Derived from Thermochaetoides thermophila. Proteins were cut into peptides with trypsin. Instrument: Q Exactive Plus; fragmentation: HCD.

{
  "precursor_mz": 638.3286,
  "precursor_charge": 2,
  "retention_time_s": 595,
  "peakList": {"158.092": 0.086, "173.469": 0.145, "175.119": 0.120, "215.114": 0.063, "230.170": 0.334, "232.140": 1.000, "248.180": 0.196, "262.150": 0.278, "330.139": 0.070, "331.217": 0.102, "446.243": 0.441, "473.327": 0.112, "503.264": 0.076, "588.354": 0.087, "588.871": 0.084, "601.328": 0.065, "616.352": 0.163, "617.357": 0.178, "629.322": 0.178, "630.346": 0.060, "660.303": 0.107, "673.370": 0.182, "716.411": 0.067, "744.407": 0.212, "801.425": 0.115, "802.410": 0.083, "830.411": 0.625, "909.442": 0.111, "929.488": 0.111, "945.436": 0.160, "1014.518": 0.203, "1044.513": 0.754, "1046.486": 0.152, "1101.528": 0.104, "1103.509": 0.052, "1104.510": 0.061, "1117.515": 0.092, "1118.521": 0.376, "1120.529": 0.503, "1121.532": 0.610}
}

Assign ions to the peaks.
175.119 y1, 232.140 y2, 660.303 y7, 830.411 y9, 945.436 y10, 331.217 b1, 446.243 b2, 503.264 b3, 616.352 b4, 673.370 b5, 744.407 b6, 801.425 b7, 929.488 b8, 1044.513 b9, 1101.528 b10, 158.092 y1-NH3, 215.114 y2-NH3, 330.139 y3-NH3, 588.354 a4, 716.411 a6, 629.322 precursor-H2O++, 230.170 tag ion

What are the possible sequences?
* [TMT6plex]-TDGLGAGQDGR	very high

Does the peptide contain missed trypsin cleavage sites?
No, none.